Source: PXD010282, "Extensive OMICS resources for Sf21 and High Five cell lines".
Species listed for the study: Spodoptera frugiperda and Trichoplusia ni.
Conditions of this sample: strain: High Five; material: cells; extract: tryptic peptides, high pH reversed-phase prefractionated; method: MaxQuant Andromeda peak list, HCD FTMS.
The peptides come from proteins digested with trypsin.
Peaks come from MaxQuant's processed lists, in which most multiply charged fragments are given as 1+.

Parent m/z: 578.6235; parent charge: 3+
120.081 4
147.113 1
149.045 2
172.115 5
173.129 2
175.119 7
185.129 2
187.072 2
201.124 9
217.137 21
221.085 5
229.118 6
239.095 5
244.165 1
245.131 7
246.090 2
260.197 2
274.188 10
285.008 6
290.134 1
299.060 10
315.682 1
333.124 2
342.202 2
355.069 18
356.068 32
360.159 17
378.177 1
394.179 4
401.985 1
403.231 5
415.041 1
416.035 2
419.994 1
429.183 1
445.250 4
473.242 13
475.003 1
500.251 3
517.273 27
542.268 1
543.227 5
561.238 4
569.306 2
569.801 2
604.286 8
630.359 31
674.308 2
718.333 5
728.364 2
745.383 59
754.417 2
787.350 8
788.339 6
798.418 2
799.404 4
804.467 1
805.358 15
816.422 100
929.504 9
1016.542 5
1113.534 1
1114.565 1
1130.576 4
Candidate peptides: {"MIDLMNSLADLNEVR": "firm"}
Precursor error: -0.1 ppm | Share of listed intensity explained: 75% | Cleavages seen: 13 of 14 | Protein: Protein detached (LOC113501806, A0A7E5WEL5) | Position in protein: 749-763 | Taxon: Trichoplusia ni | Observed mass: 1732.849 Da | Order taken from the database: M1-I2
Fragment annotation: {"816.422": "y7", "745.383": "y6", "630.359": "y5", "517.273": "y4", "217.137": "a2", "360.159": "b3", "805.358": "b7", "473.242": "b4", "274.188": "y2", "929.504": "y8", "201.124": "internal SL", "787.350": "b7-18", "604.286": "b5", "245.131": "b2", "175.119": "y1", "788.339": "b7-17", "229.118": "internal ID", "1016.542": "y9", "718.333": "b6", "403.231": "y3", "445.250": "a4", "1130.576": "y10", "500.251": "y4-17", "728.364": "y6-17", "342.202": "internal IDL", "173.129": "internal SL-28", "246.090": "internal MN", "798.418": "y7-18", "333.124": "internal MNS", "185.129": "internal LA", "187.072": "internal AD", "315.682": "y5(2+)"}